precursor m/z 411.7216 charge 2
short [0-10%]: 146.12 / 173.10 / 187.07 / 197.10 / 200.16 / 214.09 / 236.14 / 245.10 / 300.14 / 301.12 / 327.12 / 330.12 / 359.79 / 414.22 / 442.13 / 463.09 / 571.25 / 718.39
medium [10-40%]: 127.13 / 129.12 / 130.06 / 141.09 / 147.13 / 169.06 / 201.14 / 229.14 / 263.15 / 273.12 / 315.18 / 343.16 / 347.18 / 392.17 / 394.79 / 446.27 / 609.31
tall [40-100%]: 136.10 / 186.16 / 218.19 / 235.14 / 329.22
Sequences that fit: {"NVYVEAK": "very strong"}
Mass error: +0.4 ppm
Share of listed intensity explained: 57%
Backbone bonds with an ion: 5 of 6
Protein: Pyruvate, phosphate dikinase, chloroplastic (LOC101267346, A0A3Q7EHY3)
Position in protein: 278-284
Taxon: Solanum lycopersicum
Neutral mass: 821.429 Da
Peak identities: 186.16 -> a2; 218.19 -> y2; 329.22 -> y3-H2O; 136.10 -> Imm-Y; 446.27 -> y4; 129.12 -> y1-H2O; 609.31 -> y5; 147.13 -> y1; 347.18 -> y3; 201.14 -> y2-NH3; 200.16 -> y2-H2O; 197.10 -> b2-NH3; 214.09 -> b2

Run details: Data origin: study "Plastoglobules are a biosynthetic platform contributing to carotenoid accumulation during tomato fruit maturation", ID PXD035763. The sample was taken from Solanum lycopersicum. Experimental condition: strain: Micro-Tom; material: fruit plastoglobules. The proteins underwent trypsin digestion. Data were collected on Orbitrap Exploris 480. Fragment m/z values are accurate only to about 0.5.